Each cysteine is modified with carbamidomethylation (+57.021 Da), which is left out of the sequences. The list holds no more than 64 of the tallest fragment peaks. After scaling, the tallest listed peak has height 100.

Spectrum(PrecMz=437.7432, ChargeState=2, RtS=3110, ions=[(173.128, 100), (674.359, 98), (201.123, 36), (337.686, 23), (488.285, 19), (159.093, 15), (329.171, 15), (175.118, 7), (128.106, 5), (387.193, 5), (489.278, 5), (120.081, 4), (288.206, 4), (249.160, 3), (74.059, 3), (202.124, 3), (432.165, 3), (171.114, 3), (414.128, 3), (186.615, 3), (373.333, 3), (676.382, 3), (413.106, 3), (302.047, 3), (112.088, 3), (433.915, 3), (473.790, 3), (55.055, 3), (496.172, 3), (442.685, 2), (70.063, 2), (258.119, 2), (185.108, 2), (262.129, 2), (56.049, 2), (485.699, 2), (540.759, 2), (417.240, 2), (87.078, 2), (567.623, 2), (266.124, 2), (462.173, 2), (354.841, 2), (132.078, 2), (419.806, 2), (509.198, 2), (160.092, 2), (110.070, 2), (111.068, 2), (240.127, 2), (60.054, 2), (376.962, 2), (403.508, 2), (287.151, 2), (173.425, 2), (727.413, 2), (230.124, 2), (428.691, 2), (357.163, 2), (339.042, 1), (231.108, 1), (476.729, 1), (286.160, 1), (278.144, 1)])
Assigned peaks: 74.059 = a1; 112.088 = imm(R-NH3); 159.093 = imm(W); 173.128 = a2; 175.118 = y1; 201.123 = b2; 288.206 = y2; 329.171 = y5-NH3++; 337.686 = y5++; 417.240 = y3; 488.285 = y4; 674.359 = y5
Proposed sequence: TVWAELR
Certainty: 0.90
Mods: none | Elemental formula: C40H63N11O11 | Theoretical neutral mass: 873.4709 Da | Backbone bonds with an ion: 5 of 6 | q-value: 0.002 | From protein: Respiratory nitrate reductase subunit alpha (narG, I3R9M9) | Taxon: Haloferax mediterranei

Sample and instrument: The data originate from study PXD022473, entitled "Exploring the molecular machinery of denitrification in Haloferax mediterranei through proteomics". The sample material stems from Haloferax mediterranei ATCC 33500. Sample details: strain: R-4 (ATCC 33500); material: membrane fraction (detergent micelles); genotype: wild type; treatment: anaerobic with 50 mM nitrate (denitrifying); time: 6 days anaerobic incubation; medium: 20% salt water with 0.5% yeast extract; extract: Triton X-100 solubilised membrane proteins; method: reversed-phase peptide LC, positive ESI QTOF, Auto MS/MS. The protease used was trypsin. Fragmentation technique: CID.